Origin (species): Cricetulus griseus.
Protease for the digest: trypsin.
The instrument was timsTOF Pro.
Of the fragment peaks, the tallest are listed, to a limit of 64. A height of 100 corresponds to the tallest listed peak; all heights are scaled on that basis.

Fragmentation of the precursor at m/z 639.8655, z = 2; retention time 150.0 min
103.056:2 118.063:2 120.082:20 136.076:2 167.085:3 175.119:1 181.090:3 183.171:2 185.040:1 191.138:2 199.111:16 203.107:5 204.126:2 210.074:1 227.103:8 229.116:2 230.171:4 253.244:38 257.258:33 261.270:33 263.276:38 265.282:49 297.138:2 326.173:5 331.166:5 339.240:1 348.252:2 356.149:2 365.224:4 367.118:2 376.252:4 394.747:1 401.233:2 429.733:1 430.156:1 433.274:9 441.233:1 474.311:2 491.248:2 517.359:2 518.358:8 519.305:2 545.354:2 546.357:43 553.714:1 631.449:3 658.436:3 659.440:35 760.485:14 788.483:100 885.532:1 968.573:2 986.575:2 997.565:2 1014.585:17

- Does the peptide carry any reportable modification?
  Reportable modification: yes; a TMTpro tag on the N-terminus.

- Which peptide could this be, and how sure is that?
    (tmtpro)-AGLLEPEVF, probability 99%

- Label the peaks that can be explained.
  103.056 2 ?
118.063 2 ?
120.082 20 immonium F
136.076 2 ?
167.085 3 ?
175.119 1 ?
181.090 3 ?
183.171 2 ?
185.040 1 ?
191.138 2 ?
199.111 16 ?
203.107 5 ?
204.126 2 ?
210.074 1 ?
227.103 8 internal EP
229.116 2 internal EV
230.171 4 ?
253.244 38 ?
257.258 33 ?
261.270 33 ?
263.276 38 ?
265.282 49 ?
297.138 2 ?
326.173 5 internal PEV
331.166 5 ?
339.240 1 ?
348.252 2 a1
356.149 2 ?
365.224 4 ?
367.118 2 ?
376.252 4 b1
394.747 1 ?
401.233 2 ?
429.733 1 ?
430.156 1 ?
433.274 9 b2
441.233 1 ?
474.311 2 ?
491.248 2 y4
517.359 2 ?
518.358 8 a3
519.305 2 ?
545.354 2 ?
546.357 43 b3
553.714 1 ?
631.449 3 a4
658.436 3 ?
659.440 35 b4
760.485 14 a5
788.483 100 b5
885.532 1 b6
968.573 2 ?
986.575 2 ?
997.565 2 ?
1014.585 17 b7

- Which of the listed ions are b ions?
  b1, b2, b3, b4, b5, b6 and b7.

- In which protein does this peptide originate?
  Carnitine O-palmitoyltransferase 2, mitochondrial (Cpt2, G3GTN3), residues 169 to 177.

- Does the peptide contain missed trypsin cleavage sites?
  No site was missed.

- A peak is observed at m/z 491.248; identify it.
  mz=491.248; ion=y4; description=the last 4 residues (PEVF), charge 1+